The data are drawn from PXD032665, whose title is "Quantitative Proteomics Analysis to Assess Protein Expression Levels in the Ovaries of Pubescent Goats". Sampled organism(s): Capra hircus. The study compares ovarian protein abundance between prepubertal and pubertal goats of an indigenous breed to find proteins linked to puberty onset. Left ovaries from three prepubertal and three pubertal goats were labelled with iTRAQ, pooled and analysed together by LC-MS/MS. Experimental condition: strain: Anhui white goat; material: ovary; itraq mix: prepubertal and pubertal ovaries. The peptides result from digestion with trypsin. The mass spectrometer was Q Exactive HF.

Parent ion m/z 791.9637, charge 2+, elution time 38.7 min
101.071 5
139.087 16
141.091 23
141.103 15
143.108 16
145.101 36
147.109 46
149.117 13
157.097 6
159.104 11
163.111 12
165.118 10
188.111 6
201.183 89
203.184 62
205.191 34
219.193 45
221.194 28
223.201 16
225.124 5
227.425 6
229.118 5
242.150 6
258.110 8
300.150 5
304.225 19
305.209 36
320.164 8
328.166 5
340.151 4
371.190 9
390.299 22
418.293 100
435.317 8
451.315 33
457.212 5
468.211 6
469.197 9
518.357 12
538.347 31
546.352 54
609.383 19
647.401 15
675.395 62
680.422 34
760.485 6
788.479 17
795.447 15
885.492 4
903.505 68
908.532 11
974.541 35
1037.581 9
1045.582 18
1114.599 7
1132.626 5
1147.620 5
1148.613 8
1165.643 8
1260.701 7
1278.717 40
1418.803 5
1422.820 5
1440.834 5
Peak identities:
y1 +K[+304.2054] 451.315
y2 +S 538.347
y3 +A 609.383
y4 +A 680.422
y5 +D 795.447
y6 +L 908.532
y7 +E 1037.581
y8 +Q 1165.643
b1 +[+304.2054]-L 418.293
b2 +Q 546.352
b3 +E 675.395
b4 +L 788.479
b5 +D 903.505
b6 +A 974.541
b7 +A 1045.582
y8-H2O 1147.620
y8-NH3 1148.613
b5-H2O 885.492
b8-H2O 1114.599
a1 390.299
a2 518.357
a3 647.401
a4 760.485
internal LD 229.118
internal QEL 371.190
immonium Q 101.071
tag ion 305.209
What it could be:
#1 [+304.2054]-LQELDAASK[+304.2054] (very high, 99%)
Elemental formula: C55[13C]14H119N17[15N]2O22; Calculated mass: 1581.9187 Da; Precursor error: -3.7 ppm; Bond coverage: 8 of 8; Protein: Clathrin light chain (CLTB, A0A8C2NP16); Protein positions: 196-204; Taxon: Capra hircus; Order not shown by the fragments: none